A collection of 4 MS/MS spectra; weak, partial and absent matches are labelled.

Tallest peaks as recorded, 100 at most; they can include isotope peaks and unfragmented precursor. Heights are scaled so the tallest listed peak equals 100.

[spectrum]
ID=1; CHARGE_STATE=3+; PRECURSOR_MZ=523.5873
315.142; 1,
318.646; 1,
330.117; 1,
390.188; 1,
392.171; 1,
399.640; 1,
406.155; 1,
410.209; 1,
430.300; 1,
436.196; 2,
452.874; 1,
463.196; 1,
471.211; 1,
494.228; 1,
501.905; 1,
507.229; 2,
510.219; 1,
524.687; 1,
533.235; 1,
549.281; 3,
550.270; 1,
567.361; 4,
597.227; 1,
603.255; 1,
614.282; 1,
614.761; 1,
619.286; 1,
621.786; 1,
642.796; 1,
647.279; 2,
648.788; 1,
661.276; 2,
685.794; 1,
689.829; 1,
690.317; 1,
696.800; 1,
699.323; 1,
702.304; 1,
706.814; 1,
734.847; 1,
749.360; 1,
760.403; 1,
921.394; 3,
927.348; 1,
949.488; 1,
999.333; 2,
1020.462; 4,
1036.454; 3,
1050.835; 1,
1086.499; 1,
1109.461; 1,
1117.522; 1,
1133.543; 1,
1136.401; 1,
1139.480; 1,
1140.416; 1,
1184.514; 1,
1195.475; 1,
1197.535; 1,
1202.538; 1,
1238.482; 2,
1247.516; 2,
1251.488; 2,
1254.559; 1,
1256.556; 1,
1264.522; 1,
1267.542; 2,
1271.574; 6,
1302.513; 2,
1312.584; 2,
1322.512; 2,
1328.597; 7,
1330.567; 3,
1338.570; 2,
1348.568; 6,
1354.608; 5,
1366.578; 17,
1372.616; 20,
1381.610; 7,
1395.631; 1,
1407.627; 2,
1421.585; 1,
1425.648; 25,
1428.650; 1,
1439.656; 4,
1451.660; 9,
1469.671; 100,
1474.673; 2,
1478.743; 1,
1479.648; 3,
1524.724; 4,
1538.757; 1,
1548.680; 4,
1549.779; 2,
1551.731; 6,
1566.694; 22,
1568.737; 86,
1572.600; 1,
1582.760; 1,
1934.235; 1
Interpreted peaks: none
Putative IDs: no reliable match
Observed mass: 1567.740 Da

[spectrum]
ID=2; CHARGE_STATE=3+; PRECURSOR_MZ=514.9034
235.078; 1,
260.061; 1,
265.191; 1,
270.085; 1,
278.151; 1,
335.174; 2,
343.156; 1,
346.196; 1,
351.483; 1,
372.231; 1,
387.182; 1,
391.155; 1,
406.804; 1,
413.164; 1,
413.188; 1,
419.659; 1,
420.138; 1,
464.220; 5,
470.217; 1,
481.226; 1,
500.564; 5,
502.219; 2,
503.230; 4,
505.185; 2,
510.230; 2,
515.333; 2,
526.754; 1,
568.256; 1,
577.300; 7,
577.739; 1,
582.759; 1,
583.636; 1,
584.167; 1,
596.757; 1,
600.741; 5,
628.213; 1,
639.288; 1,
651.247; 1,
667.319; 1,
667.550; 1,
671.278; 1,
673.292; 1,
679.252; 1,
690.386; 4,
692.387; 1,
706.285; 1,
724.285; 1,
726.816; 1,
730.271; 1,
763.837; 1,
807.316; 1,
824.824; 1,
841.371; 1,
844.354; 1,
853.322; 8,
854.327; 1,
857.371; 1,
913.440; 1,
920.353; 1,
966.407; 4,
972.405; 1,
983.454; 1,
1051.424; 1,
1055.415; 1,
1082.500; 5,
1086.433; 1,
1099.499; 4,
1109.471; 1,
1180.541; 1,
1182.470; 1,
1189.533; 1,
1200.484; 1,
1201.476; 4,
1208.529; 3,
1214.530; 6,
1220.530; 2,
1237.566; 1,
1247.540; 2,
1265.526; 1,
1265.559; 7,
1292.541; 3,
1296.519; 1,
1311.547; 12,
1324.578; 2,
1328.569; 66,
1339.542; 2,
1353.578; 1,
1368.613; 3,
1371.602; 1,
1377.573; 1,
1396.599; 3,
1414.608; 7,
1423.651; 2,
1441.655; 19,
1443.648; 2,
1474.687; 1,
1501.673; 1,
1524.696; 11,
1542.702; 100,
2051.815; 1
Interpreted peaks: 278.151 = y2, 335.174 = y3, 464.220 = y4, 577.300 = y5, 690.386 = y6, 857.371 = y7, 1099.499 = y9, 1214.530 = y10, 1328.569 = y11, 1441.655 = y12, 481.226 = y12+++, 853.322 = b7, 966.407 = b8, 1208.529 = b10, 1265.559 = b11, 1396.599 = b12, 1311.547 = y11-NH3, 1423.651 = y12-H2O, 1247.540 = b11-H2O, 1180.541 = a10, 1237.566 = a11, 1542.702 = p, 854.327 = b7 isotope
Putative IDs: {"TLNDELEIIEGMK with a calcium ion in place of two protons (+37.947 Da) (unlocalised)": "90%"}
From protein: 60 kDa heat shock protein, mitochondrial (HSPD1, P10809) | Observed mass: 1541.688 Da

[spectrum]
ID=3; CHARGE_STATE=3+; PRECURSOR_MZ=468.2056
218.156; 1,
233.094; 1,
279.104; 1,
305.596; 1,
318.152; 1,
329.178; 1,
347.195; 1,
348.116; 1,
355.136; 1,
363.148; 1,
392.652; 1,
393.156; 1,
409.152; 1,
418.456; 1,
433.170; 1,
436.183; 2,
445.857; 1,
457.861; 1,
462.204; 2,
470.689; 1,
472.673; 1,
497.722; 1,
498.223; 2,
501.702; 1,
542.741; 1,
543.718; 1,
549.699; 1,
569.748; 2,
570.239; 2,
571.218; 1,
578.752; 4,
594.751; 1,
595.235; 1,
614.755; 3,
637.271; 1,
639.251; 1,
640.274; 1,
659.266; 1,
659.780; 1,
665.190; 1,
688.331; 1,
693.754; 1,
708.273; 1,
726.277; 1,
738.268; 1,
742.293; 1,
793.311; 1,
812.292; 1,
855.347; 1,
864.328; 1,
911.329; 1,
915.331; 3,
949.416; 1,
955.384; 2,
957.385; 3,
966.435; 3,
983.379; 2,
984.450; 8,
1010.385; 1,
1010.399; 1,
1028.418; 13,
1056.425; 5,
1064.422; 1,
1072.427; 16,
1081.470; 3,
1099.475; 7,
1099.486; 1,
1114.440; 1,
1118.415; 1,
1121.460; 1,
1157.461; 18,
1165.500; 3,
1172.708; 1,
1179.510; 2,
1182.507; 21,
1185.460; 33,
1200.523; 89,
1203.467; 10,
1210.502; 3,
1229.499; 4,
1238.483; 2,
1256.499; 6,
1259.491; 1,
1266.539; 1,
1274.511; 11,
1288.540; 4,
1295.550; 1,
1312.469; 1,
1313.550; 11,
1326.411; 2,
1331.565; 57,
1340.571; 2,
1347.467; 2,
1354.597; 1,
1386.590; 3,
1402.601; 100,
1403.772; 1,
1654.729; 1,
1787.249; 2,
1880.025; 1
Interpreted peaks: none
Putative IDs: unassigned
Observed mass: 1401.595 Da

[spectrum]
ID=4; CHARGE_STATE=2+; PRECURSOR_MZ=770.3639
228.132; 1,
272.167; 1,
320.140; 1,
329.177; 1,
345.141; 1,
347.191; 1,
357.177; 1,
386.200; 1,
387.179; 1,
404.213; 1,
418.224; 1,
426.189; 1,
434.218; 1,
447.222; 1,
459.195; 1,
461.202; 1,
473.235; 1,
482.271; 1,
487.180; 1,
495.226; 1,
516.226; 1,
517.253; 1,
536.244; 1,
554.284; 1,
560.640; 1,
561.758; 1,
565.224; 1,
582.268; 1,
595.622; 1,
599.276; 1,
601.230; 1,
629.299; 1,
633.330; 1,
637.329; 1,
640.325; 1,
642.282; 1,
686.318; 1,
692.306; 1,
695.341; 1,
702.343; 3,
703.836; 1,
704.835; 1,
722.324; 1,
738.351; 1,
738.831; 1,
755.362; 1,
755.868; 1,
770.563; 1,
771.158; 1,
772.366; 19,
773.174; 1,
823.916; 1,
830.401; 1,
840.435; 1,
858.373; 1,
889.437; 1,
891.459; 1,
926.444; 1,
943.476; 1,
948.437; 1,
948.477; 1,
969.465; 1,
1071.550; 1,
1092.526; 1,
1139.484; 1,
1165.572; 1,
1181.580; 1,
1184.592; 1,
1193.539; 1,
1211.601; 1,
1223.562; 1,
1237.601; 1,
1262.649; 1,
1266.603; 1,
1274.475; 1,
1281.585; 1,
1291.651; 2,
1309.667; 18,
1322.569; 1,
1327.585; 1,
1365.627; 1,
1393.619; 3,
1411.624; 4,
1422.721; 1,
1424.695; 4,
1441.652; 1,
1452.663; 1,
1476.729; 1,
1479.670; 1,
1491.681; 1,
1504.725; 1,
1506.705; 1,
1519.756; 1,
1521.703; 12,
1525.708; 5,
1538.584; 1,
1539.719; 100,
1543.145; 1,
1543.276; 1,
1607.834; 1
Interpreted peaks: 347.191 = y3, 418.224 = y4, 1309.667 = y12, 1424.695 = y13, 561.758 = b10++, 1193.539 = b11, 1322.569 = b12, 1393.619 = b13, 329.177 = y3-H2O, 554.284 = y10-H2O++, 1291.651 = y12-H2O, 703.836 = y13-H2O++, 1365.627 = a13, 1539.719 = p
Putative IDs: {"DDPSVSKEILAEAK plus a calcium ion in place of two protons (+37.947 Da), site not determined": "40%", "none of these": "60%"}
Observed mass: 1538.713 Da

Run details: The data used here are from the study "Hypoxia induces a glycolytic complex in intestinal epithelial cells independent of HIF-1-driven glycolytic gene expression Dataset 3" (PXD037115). Organism(s): Homo sapiens. The enzyme used for digestion was trypsin. Mass spectrometer used: Q Exactive. Processing: isotope clusters collapsed and converted to charge 1; other peaks left as measured.